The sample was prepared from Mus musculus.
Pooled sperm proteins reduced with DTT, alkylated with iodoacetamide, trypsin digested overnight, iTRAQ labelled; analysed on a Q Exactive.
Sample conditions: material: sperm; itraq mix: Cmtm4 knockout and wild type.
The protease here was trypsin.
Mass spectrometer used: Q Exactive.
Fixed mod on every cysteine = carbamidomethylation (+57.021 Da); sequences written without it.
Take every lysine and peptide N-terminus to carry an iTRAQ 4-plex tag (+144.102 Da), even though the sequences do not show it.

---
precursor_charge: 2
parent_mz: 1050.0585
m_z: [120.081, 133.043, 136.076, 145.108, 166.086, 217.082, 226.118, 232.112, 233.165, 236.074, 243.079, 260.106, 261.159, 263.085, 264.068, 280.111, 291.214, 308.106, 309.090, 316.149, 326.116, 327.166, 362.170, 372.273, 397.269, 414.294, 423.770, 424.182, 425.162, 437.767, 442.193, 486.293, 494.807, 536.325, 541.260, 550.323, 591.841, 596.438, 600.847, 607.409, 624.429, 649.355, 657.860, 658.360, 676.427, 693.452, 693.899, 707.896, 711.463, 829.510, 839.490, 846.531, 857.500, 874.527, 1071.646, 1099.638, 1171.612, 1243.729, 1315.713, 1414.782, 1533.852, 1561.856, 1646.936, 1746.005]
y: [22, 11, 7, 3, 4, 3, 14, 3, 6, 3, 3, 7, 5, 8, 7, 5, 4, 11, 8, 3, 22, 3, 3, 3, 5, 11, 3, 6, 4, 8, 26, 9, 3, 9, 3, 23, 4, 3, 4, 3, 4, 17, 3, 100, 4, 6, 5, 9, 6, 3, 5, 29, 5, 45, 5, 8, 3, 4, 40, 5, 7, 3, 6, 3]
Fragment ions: [(166.086, "y1 +F"), (326.116, "y2 +C"), (414.294, "b2 +LR"), (624.429, "b4 +PL"), (711.463, "b5 +S"), (874.527, "b6 +Y"), (1099.638, "b8 +PQ"), (550.323, "b8++"), (600.847, "b9++ +T"), (1315.713, "b10 +D"), (658.360, "b10++"), (1414.782, "b11 +V"), (707.896, "b11++"), (1561.856, "b12 +F"), (308.106, "y2-H2O"), (397.269, "b2-NH3"), (607.409, "b4-NH3"), (693.452, "b5-H2O"), (857.500, "b6-NH3"), (591.841, "b9-H2O++"), (649.355, "b10-H2O++"), (596.438, "a4"), (846.531, "a6"), (1071.646, "a8"), (1533.852, "a12"), (217.082, "internal TD"), (226.118, "internal PQ"), (232.112, "internal VC-CO"), (233.165, "internal FL-CO"), (260.106, "internal VC"), (261.159, "internal FL"), (316.149, "internal TDV"), (327.166, "internal PQT"), (362.170, "internal DVF"), (442.193, "internal PQTD"), (541.260, "internal PQTDV"), (120.081, "imm(F)"), (133.043, "imm(C(cam))"), (136.076, "imm(Y)"), (145.108, "cleaved tag")]
Possible sequences:
* LRPLSYPQTDVFLVCF (99%)
Modifications: only the fixed ones
Matched intensity: 81%
Cleavages seen: 11 of 15
Protein match: Cell division control protein 42 homolog (Cdc42, P60766)
Protein positions: 67-82
Taxon: Mus musculus
Order not shown by the fragments: L1-R2, P3-L4, P7-Q8, L13-V14